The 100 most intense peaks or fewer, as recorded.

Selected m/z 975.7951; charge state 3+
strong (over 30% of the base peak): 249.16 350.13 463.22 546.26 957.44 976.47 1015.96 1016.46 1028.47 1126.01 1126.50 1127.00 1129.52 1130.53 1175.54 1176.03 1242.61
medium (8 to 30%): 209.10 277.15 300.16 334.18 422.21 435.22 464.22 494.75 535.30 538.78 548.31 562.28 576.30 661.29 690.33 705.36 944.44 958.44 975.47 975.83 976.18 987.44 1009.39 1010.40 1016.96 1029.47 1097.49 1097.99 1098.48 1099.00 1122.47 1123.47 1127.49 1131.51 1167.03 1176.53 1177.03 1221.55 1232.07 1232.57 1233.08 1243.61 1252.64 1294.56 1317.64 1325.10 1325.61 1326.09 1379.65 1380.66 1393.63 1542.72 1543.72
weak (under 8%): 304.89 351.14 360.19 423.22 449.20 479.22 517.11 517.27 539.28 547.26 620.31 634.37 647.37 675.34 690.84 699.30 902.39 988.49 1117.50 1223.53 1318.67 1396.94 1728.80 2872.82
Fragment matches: 360.19 y4; 546.26 y6; 661.29 y7; 957.44 y10; 479.22 y10(2+); 1028.47 y11; 1129.52 y12; 1242.61 y13; 1379.65 y14; 690.33 y14(2+); 1542.72 y15; 1728.80 y17; 987.44 y20(2+); 1015.96 y21(2+); 1097.49 y22(2+); 1126.01 y23(2+); 1175.54 y24(2+); 1232.07 y25(2+); 1325.10 y27(2+); 277.15 b2; 334.18 b3; 463.22 b4; 576.30 b5; 1117.50 y23-NH3(2+); 1167.03 y24-NH3(2+); 249.16 a2; 435.22 a4; 548.31 a5; 300.16 GEI internal; 350.13 YGE internal; 351.14 YGE internal isotope; 464.22 b4 isotope; 547.26 y6 isotope; 958.44 y10 isotope; 1016.46 y21(2+) isotope; 1016.96 y21(2+) 2nd isotope; 1029.47 y11 isotope; 1097.99 y22(2+) isotope; 1126.50 y23(2+) isotope; 1127.00 y23(2+) 2nd isotope; 1127.49 y23(2+) 3rd isotope; 1130.53 y12 isotope; 1176.03 y24(2+) isotope; 1176.53 y24(2+) 2nd isotope; 1177.03 y24(2+) 3rd isotope; 1232.57 y25(2+) isotope; 1233.08 y25(2+) 2nd isotope; 1243.61 y13 isotope; 1325.61 y27(2+) isotope; 1380.66 y14 isotope; 1543.72 y15 isotope
Peptide matches:
1. IYGEIVGYGSTGDAYHITAPAQDGEGGAR 99%
Precursor error: +2.0 ppm | Organism: Bacillus atrophaeus | Neutral mass: 2924.363 Da | Stretches of unproven order: I1-Y2, S10-G12, D13-A14, P20-Q22, G24-E25, G26-R29

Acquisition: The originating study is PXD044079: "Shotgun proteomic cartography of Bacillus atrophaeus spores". Organism of origin: Bacillus atrophaeus ATCC 9372. Sample conditions: strain: ATCC 9372; material: spores; extract: SDS-PAGE single band, trypsin digest. Digestion of the proteins employed trypsin. Instrument of acquisition: Q Exactive HF.